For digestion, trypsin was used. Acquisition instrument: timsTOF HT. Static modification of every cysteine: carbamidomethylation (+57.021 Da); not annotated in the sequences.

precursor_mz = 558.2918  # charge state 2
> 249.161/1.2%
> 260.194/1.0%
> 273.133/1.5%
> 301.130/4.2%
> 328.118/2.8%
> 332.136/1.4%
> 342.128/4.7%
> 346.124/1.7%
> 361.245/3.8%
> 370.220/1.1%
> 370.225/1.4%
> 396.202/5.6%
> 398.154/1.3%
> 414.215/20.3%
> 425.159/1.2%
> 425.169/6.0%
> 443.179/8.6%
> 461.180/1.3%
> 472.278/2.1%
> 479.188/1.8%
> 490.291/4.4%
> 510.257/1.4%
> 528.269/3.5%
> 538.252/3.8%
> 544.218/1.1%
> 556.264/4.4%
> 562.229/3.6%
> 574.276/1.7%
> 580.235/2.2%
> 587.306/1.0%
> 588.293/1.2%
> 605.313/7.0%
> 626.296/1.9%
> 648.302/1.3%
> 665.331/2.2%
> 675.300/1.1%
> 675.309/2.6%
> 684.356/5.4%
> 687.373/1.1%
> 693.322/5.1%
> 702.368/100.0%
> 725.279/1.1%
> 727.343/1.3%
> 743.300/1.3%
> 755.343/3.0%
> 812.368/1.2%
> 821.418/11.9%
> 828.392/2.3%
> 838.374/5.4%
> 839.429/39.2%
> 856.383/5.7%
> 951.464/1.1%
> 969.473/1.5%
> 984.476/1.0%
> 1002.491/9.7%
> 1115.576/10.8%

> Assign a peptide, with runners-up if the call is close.
* IYHPDETLK (confidence 99%)

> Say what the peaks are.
{"249.16": "a2", "260.19": "y2", "273.13": "internal YH-CO", "301.13": "internal YH", "342.13": "internal PDE", "346.12": "internal DET", "361.25": "y3", "396.20": "b3-H2O", "414.22": "b3", "443.18": "internal PDET", "472.28": "y4-H2O", "479.19": "internal HPDE", "490.29": "y4", "556.26": "internal PDETL", "587.31": "y5-H2O", "588.29": "y5-NH3", "605.31": "y5", "626.30": "b5", "684.36": "y6-H2O", "702.37": "y6", "727.34": "a6", "755.34": "b6", "821.42": "y7-H2O", "828.39": "a7", "838.37": "b7-H2O", "839.43": "y7", "856.38": "b7", "951.46": "b8-H2O", "969.47": "b8", "984.48": "y8-H2O", "1002.49": "y8", "1115.58": "precursor"}

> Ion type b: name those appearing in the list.
b3, b5, b6, b7 and b8.

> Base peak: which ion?
The ion y6 accounts for m/z 702.368: the last 6 residues (PDETLK), charge 1+.

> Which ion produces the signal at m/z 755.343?
The annotation at m/z 755.343 is b6, which stands for the first 6 residues (IYHPDE), charge 1+.

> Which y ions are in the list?
y2, y3, y4, y5, y6, y7 and y8.